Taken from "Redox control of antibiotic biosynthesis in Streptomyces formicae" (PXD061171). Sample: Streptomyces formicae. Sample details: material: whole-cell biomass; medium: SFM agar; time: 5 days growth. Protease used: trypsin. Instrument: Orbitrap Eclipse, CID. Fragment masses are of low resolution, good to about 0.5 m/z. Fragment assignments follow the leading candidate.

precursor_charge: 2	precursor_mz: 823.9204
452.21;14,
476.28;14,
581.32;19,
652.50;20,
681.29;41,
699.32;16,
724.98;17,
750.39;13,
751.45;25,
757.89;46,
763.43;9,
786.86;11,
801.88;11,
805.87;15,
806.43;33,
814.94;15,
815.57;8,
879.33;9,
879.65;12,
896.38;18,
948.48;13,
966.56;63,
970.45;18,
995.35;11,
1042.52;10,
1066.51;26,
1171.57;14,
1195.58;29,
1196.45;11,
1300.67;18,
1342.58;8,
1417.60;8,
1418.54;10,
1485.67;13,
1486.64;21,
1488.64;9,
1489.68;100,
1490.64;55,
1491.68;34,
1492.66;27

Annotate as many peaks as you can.
b1 (452.21) | y4 (476.28) | b2 (581.32) | b3 (652.50) | y6-H2O (750.39) | b4 (751.45) | precursor-H2O++ (814.94) | precursor-NH3++ (815.57) | y7-NH3 or b5 (879.33) | y7 (896.38) | y8 (995.35) | b6 (1042.52) | y9 (1066.51) | b7 (1171.57) | y10 (1195.58) | y10 13C (1196.45) | b8 (1300.67)

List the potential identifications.
[+304.2071]-FEAVQYEETAR
P(correct): 0.99

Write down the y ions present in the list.
y4, y7, y8, y9 and y10.

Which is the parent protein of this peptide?
Butyryl-CoA dehydrogenase (KY5_2914c, A0A291Q8H4), residues 70 to 80.

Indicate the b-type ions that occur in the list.
b1, b2, b3, b4, b6, b7 and b8.

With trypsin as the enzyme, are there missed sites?
No.